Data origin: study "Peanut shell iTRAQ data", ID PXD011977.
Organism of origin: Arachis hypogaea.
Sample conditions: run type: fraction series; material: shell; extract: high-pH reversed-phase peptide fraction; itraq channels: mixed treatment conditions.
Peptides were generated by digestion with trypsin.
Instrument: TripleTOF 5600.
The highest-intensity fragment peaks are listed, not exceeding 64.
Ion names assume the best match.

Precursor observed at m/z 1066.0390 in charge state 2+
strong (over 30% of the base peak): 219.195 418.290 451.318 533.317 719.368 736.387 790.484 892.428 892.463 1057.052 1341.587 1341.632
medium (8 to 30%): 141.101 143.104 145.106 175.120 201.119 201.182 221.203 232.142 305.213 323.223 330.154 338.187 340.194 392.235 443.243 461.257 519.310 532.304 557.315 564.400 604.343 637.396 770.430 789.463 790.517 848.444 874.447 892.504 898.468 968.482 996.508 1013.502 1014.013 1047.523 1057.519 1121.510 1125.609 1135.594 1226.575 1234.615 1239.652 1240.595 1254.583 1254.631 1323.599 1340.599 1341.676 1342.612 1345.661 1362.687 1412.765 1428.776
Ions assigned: {"b1": 418.290, "y1": 451.318, "b2": 533.317, "y2": 564.400, "y4": 790.484, "b6": 996.508, "precursor-H2O^2": 1057.052, "precursor-NH3^2": 1057.519, "y7": 1135.594, "b8": 1226.575, "b9-H2O": 1323.599, "b9": 1341.632}
Putative IDs:
#1 [iTRAQ8plex]-LDADNYETDPELK[iTRAQ8plex]: almost certain
Modifications: an iTRAQ 8-plex tag on the N-terminus and an iTRAQ 8-plex tag on K13 | Molecular formula: C79[13C]14H147N21[15N]2O33 | Monoisotopic mass: 2130.0942 Da | Explained intensity: 32% | Cleavages seen: 7 of 12 | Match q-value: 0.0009 | Measured neutral mass: 2130.063 Da | Order not shown by the fragments: A3-Y6, E7-T8, P10-E11